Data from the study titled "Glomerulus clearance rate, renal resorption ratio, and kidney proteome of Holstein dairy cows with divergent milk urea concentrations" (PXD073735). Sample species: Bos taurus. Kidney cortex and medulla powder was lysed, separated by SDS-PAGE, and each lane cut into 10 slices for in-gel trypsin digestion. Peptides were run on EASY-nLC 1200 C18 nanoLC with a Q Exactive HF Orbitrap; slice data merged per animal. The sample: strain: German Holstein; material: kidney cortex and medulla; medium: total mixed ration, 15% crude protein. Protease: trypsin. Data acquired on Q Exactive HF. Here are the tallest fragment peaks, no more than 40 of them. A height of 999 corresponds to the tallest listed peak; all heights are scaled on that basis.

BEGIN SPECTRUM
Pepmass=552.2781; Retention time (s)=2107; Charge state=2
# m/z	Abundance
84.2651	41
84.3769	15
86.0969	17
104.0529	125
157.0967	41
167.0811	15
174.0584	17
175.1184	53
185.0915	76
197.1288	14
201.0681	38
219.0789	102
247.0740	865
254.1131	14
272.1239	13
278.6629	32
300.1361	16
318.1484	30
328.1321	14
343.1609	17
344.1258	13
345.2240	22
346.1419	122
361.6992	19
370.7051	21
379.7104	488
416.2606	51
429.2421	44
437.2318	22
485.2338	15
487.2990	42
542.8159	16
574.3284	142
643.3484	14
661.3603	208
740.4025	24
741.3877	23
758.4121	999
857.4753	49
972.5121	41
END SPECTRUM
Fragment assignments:
758.4121,y8
247.0740,b2
379.7104,y8 2+
661.3603,y7
574.3284,y6
104.0529,imm. M
346.1419,b3
219.0789,a2
185.0915,internal-PS
175.1184,y1
416.2606,y4
857.4753,y9
429.2421,y9 2+
487.2990,y5
972.5121,y10
157.0967,internal-PS-CO
278.6629,y6-H2O 2+
318.1484,a3
740.4025,y8-H2O
741.3877,y8-NH3
345.2240,y3
370.7051,y8-H2O 2+
343.1609,internal-PSSA
485.2338,internal-PSSAAA
167.0811,internal-PS-H2O
197.1288,internal-VP
254.1131,internal-PSS-H2O
643.3484,y7-H2O
328.1321,b3-H2O
272.1239,internal-PSS
Sequences that fit:
- MDVPSSAAAVR, near certain
Elemental formula: C45H78N14O16S
Mass error: -2.2 ppm
Neutral mass: 1102.542 Da